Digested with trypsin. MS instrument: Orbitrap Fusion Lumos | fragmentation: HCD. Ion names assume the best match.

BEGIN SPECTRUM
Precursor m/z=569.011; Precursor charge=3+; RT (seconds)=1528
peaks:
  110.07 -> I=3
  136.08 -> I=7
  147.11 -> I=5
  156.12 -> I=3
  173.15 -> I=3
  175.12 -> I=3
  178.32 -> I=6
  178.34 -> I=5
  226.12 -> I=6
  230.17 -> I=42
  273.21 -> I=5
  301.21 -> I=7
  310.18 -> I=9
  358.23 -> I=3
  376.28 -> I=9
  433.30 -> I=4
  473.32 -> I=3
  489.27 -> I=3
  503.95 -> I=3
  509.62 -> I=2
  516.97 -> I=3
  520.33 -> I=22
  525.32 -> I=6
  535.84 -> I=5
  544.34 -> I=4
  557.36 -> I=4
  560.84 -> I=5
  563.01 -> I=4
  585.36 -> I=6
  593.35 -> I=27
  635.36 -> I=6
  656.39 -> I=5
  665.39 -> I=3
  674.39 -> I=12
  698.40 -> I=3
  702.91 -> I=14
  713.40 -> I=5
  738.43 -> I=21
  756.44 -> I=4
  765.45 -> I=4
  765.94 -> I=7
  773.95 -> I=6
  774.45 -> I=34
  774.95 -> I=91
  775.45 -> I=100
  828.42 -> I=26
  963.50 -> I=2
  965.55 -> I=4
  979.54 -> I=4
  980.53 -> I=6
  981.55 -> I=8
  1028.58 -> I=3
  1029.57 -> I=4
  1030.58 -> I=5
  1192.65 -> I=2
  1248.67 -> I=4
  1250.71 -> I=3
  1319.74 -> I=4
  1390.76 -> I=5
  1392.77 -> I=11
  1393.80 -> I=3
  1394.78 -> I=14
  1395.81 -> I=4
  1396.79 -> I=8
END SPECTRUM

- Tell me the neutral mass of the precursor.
  The expression (m/z − 1.00728) × 3 evaluates to 1704.011 Da.

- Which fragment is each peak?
  y1 at 376.28, y2 at 433.30, y3 at 520.33, y4 at 635.36, y6++ at 525.32, y7++ at 560.84, b4 at 585.36, b5 at 656.39, b7++ at 535.84, b8++ at 593.35, b10++ at 665.39, a4 at 557.36, prec-H2O+++ at 563.01, tag ion at 230.17

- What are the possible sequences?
  (ac)-AGGK(tmt)AGK(tmt)DSGK(tmt) 0.99

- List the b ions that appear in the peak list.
  b4, b5, b7, b8 and b10.

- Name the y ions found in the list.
  y1, y2, y3, y4, y6 and y7.

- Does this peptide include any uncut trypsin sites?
  No cut occurred after K4 and K7, so the count is 2.